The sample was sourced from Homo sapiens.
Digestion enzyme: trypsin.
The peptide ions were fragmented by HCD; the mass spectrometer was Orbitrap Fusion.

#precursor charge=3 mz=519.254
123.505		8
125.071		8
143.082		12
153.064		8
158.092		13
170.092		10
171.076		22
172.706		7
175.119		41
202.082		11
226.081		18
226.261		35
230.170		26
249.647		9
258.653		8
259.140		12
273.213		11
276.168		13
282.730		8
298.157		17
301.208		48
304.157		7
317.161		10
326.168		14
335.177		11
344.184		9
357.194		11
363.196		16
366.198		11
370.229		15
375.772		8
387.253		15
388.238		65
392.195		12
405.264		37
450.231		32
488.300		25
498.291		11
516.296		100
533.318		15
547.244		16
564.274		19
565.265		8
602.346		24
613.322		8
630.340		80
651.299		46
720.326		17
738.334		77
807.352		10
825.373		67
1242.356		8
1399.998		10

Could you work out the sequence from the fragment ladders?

Precursor at m/z 519.254 and 3+, hence neutral mass 1554.740 Da.

Starting from water plus a proton (19.018), the y series reads from the C-terminus:
y1 175.119: +156.101 = R
y2 276.168: +101.049 = T
y3 363.196: +87.028 = S
y4 450.231: +87.035 = S
y5 564.274: +114.043 = N
y6 651.299: +87.025 = S
y7 738.334: +87.035 = S
y8 825.373: +87.039 = S
Remaining mass between the last y ion and MH+: 730.37 = an unread stretch

From the N-terminus, the b series, with one proton (1.007) as its origin:
b1 301.208: +300.201 = A with the terminal +229.16
b2 388.238: +87.030 = S
b3 516.296: +128.058 = Q
b4 630.340: +114.044 = N

Between the cleavages of b 630.340 and y 825.373, by the precursor mass: 101.04 = T

With a calculated mass of 1554.744 Da, (tmt)-ASQNTSSSNSSTR is the matched peptide.

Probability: 99%
Annotated peaks:
| m/z | ion |
|---|---|
| 158.092 | y(1)-NH3 |
| 175.119 | y(1) |
| 202.082 | internal-SN |
| 230.170 | cleaved tag |
| 259.140 | y(2)-NH3 |
| 273.213 | a(1) |
| 276.168 | y(2) |
| 301.208 | b(1) |
| 363.196 | y(3) |
| 370.229 | b(2)-H2O |
| 388.238 | b(2) |
| 450.231 | y(4) |
| 488.300 | a(3) |
| 498.291 | b(3)-H2O |
| 516.296 | b(3) |
| 547.244 | y(5)-NH3 |
| 564.274 | y(5) |
| 602.346 | a(4) |
| 613.322 | b(4)-NH3 |
| 630.340 | b(4) |
| 651.299 | y(6) |
| 720.326 | y(7)-H2O |
| 738.334 | y(7) |
| 807.352 | y(8)-H2O |
| 825.373 | y(8) |